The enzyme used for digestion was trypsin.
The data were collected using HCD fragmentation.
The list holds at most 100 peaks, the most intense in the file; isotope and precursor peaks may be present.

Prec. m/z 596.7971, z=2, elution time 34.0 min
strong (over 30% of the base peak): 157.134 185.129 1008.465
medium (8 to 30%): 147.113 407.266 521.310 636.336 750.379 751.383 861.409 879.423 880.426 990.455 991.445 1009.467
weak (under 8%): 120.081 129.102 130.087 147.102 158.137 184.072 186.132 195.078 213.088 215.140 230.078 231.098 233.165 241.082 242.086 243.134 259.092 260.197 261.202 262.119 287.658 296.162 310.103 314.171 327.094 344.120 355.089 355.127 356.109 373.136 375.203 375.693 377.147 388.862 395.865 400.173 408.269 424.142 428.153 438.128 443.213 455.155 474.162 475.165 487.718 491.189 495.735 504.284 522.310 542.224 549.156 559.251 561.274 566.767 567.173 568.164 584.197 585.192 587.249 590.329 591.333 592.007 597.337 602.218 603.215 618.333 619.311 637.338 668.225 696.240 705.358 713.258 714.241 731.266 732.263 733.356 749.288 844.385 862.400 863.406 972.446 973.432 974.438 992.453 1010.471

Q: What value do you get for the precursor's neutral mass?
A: Taking the proton mass 1.00728 off the m/z and then multiplying by 2 gives 1191.580 Da.

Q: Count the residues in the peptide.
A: 10 amino acid residues.

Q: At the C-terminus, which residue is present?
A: It is lysine (K).

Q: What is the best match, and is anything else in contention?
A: AIEENN[Deamidated]NFIK
Estimated confidence: highly likely, 95%
Runners-up: none found

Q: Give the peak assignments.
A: immonium F 120.081 | y(1)-H2O 129.102 | y(1)-NH3 130.087 | y(1) 147.113 | a(2) 157.134 | a(2) iso1 158.137 | b(2) 185.129 | b(2) iso1 186.132 | internal-IE-CO 215.140 | internal-NN[Deamidated] 230.078 | internal-EE-CO 231.098 | internal-EE-H2O 241.082 | internal-EE-H2O iso1 242.086 | internal-IE 243.134 | internal-EE 259.092 | y(2) 260.197 | y(2) iso1 261.202 | internal-NF 262.119 | b(3)-H2O 296.162 | b(3) 314.171 | internal-NN[Deamidated]N 344.120 | internal-EEN-H2O 355.127 | internal-EEN 373.136 | internal-NFI 375.203 | y(6) 2+ 375.693 | internal-N[Deamidated]NF 377.147 | y(3) 407.266 | y(3) iso1 408.269 | b(4) 443.213 | internal-NN[Deamidated]NF 491.189 | y(8)-H2O 2+ 495.735 | y(4)-NH3 504.284 | y(4) 521.310 | y(4) iso1 522.310 | y(9) 2+ 561.274 | y(5)-NH3 619.311 | y(5) 636.336 | y(5) iso1 637.338 | y(6)-NH3 733.356 | y(6) 750.379 | y(6) iso1 751.383 | y(7)-H2O 861.409 | y(7)-NH3 862.400 | y(7)-NH3 iso1 863.406 | y(7) 879.423 | y(7) iso1 880.426 | y(8)-H2O 990.455 | y(8)-NH3 991.445 | y(8)-NH3 iso1 992.453 | y(8) 1008.465 | y(8) iso1 1009.467 | y(8) iso2 1010.471